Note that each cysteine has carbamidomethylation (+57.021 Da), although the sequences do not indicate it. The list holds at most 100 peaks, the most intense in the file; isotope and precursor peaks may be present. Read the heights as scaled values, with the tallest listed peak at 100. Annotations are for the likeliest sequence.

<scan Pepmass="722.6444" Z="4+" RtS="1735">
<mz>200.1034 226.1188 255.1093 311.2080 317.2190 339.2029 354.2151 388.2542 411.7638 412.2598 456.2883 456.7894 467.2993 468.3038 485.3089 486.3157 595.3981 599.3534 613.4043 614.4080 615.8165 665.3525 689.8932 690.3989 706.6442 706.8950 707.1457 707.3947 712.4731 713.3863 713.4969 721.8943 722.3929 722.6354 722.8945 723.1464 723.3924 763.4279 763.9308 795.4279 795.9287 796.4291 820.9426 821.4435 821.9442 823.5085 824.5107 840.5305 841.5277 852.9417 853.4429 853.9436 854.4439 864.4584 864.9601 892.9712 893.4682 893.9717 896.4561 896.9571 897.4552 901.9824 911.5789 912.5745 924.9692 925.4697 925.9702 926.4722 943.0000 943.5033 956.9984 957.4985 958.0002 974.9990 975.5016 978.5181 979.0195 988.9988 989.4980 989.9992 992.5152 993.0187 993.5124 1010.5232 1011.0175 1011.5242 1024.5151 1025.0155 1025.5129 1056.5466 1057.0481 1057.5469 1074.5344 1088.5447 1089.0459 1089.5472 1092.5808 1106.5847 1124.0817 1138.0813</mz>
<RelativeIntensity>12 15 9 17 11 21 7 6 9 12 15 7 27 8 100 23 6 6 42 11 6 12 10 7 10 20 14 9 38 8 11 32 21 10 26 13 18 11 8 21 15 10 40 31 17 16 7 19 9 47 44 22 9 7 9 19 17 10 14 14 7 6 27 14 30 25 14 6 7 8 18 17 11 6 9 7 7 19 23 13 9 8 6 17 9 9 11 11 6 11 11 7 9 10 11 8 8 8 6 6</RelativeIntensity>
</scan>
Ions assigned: y3 317.2190 | y4 388.2542 | y5 485.3089 | y6 613.4043 | y7 712.4731 | y8 840.5305 | y9++ 456.2883 | b5 599.3534 | b9 1074.5344 | b10++ 615.8165 | b11++ 665.3525 | b13++ 795.4279 | b14++ 852.9417 | b15++ 896.4561 | b16++ 924.9692 | b17++ 988.9988 | b18++ 1024.5151 | b19++ 1088.5447 | b20++ 1138.0813 | y8-NH3 823.5085 | y8-NH3++ 412.2598 | b2-NH3 255.1093 | b7-CH4SO 796.4291 | b9-CH4SO 1010.5232 | p-CH4SO++++ 706.6442 | internal-QA 200.1034 | internal-PAG 226.1188 | internal-PAGL 339.2029 | internal-KPAG 354.2151 | y9++ isotope 456.7894 | y5 isotope 486.3157 | y6 isotope 614.4080 | p-CH4SO++++ isotope 706.8950 | p-CH4SO++++ 2nd isotope 707.1457 | p-CH4SO++++ 3rd isotope 707.3947 | b13++ isotope 795.9287 | y8-NH3 isotope 824.5107 | y8 isotope 841.5277 | b14++ isotope 853.4429 | b14++ 2nd isotope 853.9436 | b14++ 3rd isotope 854.4439 | b15++ isotope 896.9571 | b15++ 2nd isotope 897.4552 | b16++ isotope 925.4697 | b16++ 2nd isotope 925.9702 | b16++ 3rd isotope 926.4722 | b17++ isotope 989.4980 | b17++ 2nd isotope 989.9992 | b9-CH4SO isotope 1011.5242 | b18++ isotope 1025.0155 | b18++ 2nd isotope 1025.5129 | b19++ isotope 1089.0459 | b19++ 2nd isotope 1089.5472
Assignment: DRLTINM[+15.9949]VDRVLFDSGQAQVKPAGLK
How sure: secure
Modifications: oxidation on M7
Precursor mass error: +3.4 ppm
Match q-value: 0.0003
Observed mass: 2886.548 Da
Residues the ladder does not order: D1-I5, N6-D9, L12-F13, G24-K26

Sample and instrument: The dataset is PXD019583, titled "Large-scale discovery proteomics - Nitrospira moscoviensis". The sample was prepared from Nitrospira moscoviensis. Conditions of this sample: strain: M-1; genome: NZ_CP011801.1; material: cells; medium: NOB mineral salts medium with nitrite; setting: membrane bioreactor, steady state; extract: membrane protein fraction (DDM solubilised). Protein digestion was performed with trypsin. The instrument was Q Exactive.